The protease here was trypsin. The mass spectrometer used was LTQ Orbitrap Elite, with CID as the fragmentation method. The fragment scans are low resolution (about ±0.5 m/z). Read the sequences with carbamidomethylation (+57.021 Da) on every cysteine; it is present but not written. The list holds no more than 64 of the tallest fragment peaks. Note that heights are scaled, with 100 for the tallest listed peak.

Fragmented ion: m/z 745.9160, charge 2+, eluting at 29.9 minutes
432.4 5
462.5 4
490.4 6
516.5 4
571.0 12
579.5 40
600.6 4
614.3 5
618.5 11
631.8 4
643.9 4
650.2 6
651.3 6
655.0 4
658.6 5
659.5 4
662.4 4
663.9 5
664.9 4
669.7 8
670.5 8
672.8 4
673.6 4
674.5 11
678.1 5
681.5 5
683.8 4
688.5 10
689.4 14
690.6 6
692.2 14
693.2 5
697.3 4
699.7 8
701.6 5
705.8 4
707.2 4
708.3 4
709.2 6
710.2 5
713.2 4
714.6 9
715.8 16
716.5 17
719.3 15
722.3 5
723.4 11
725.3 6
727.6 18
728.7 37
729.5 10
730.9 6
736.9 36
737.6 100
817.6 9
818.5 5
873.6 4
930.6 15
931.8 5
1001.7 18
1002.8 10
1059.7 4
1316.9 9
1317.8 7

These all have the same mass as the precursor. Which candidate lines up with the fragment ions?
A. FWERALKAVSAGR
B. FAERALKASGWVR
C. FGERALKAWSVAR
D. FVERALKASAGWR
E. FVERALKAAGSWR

Choice C, FGERALKAWSVAR. b and y ions that find a matching peak: 8 for A, 5 for B, 15 for C, 5 for D and 4 for E.

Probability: 99%
What each peak is:
* 432.4 = y4
* 490.4 = b4
* 579.5 = y10++
* 618.5 = y5
* 674.5 = b6
* 689.4 = y6
* 736.9 = precursor-H2O++
* 817.6 = y7
* 818.5 = y7 M+1
* 873.6 = b8
* 930.6 = y8
* 931.8 = y8 M+1
* 1001.7 = y9
* 1002.8 = y9 M+1
* 1059.7 = b9
* 1316.9 = b12
* 1317.8 = b12 M+1